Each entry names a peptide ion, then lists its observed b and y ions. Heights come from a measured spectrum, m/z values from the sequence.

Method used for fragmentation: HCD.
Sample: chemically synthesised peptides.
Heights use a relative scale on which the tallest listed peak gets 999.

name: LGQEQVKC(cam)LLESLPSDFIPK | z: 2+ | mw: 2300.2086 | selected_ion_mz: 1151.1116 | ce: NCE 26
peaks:
244.166=999 (y2)
504.318=500 (y4)
655.341=250 (b6)
803.430=749 (y7)
1498.793=250 (b13)
END

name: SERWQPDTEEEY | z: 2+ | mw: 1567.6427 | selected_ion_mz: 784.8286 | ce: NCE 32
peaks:
182.081=360 (y1)
217.082=60 (b2)
311.124=30 (y2)
373.183=170 (b3)
500.728=70 (b8²⁺)
559.262=110 (b4)
629.770=40 (b10²⁺)
687.321=999 (b5)
882.336=110 (y7)
899.401=400 (b7)
1000.448=150 (b8)
1129.491=330 (b9)
1258.533=360 (b10)
1387.576=90 (b11)
END

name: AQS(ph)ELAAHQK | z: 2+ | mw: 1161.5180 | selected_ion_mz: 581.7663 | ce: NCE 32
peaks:
147.113=230 (y1)
200.103=809 (b2)
275.171=280 (y2)
334.198=60 (y6²⁺)
367.101=130 (b3)
412.230=539 (y3)
482.218=40 (y8²⁺)
483.267=539 (y4)
496.144=50 (b4)
554.305=999 (y5)
667.389=579 (y6)
796.431=759 (y7)
888.361=40 (b8)
963.430=490 (y8)
END

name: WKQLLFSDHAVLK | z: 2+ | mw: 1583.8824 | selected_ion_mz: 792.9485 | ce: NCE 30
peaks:
147.113=270 (y1)
260.197=430 (y2)
315.182=739 (b2)
359.265=130 (y3)
430.302=170 (y4)
443.240=749 (b3)
556.324=210 (b4)
567.361=519 (y5)
613.819=200 (b10²⁺)
635.861=100 (y11²⁺)
663.354=310 (b11²⁺)
669.408=250 (b5)
682.388=140 (y6)
699.909=539 (y12²⁺)
719.896=160 (b12²⁺)
769.420=440 (y7)
816.477=150 (b6)
916.489=969 (y8)
1018.536=80 (b8)
1029.573=919 (y9)
1142.657=849 (y10)
1226.632=130 (b10)
1270.715=999 (y11)
1325.700=160 (b11)
1438.784=40 (b12)
END

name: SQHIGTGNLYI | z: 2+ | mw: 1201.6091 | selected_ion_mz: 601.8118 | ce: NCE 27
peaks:
132.102=100 (y1)
295.165=460 (y2)
353.157=60 (b3)
398.191=60 (b8²⁺)
408.249=10 (y3)
454.733=250 (b9²⁺)
466.241=80 (b4)
523.262=20 (b5)
536.265=90 (b10²⁺)
624.310=30 (b6)
681.331=20 (b7)
795.374=320 (b8)
908.458=999 (b9)
987.526=20 (y9)
1071.522=160 (b10)
END

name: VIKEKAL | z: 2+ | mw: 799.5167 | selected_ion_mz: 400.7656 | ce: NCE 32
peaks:
132.102=160 (y1)
203.139=70 (y2)
213.160=110 (b2)
294.689=90 (y5²⁺)
331.234=330 (y3)
351.231=170 (y6²⁺)
460.277=240 (y4)
470.297=40 (b4)
588.372=999 (y5)
598.392=20 (b5)
669.429=20 (b6)
701.456=190 (y6)
END

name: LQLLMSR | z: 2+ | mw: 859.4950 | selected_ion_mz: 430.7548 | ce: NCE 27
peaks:
175.119=20 (y1)
242.150=410 (b2)
253.641=10 (y4²⁺)
262.151=50 (y2)
355.234=70 (b3)
374.213=20 (y6²⁺)
393.191=140 (y3)
506.276=290 (y4)
619.360=999 (y5)
747.418=110 (y6)
END

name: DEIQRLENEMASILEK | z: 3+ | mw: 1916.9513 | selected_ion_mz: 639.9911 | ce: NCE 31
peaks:
147.113=110 (y1)
245.077=739 (b2)
276.155=100 (y2)
321.664=60 (b5²⁺)
358.161=90 (b3)
378.206=20 (b6²⁺)
389.239=150 (y3)
396.220=50 (y7²⁺)
442.727=70 (b7²⁺)
486.219=20 (b4)
499.749=60 (b8²⁺)
502.324=70 (y4)
564.270=210 (b9²⁺)
589.356=300 (y5)
629.790=30 (b10²⁺)
642.321=150 (b5)
660.393=709 (y6)
716.877=230 (y12²⁺)
755.405=130 (b6)
780.906=759 (y13²⁺)
791.433=460 (y7)
837.448=999 (y14²⁺)
884.447=300 (b7)
886.430=40 (b15²⁺)
920.476=100 (y8)
998.490=140 (b8)
1034.519=190 (y9)
1127.533=230 (b9)
1163.561=40 (y10)
END

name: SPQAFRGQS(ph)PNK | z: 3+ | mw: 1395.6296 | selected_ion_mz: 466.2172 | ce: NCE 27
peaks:
147.113=300 (y1)
185.092=500 (b2)
261.156=50 (y2)
313.151=75 (b3)
358.208=450 (y3)
384.188=75 (b4)
433.698=100 (y7²⁺)
507.232=225 (y8²⁺)
525.207=225 (y4)
542.750=999 (y9²⁺)
606.780=925 (y10²⁺)
655.306=300 (y11²⁺)
710.287=50 (y6)
END

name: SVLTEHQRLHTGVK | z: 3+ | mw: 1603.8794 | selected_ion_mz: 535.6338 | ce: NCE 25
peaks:
147.113=20 (y1)
187.108=190 (b2)
300.192=20 (b3)
469.780=10 (y8²⁺)
538.310=50 (y9²⁺)
602.831=70 (y10²⁺)
653.355=340 (y11²⁺)
680.360=10 (b12²⁺)
709.897=999 (y12²⁺)
729.894=40 (b13²⁺)
END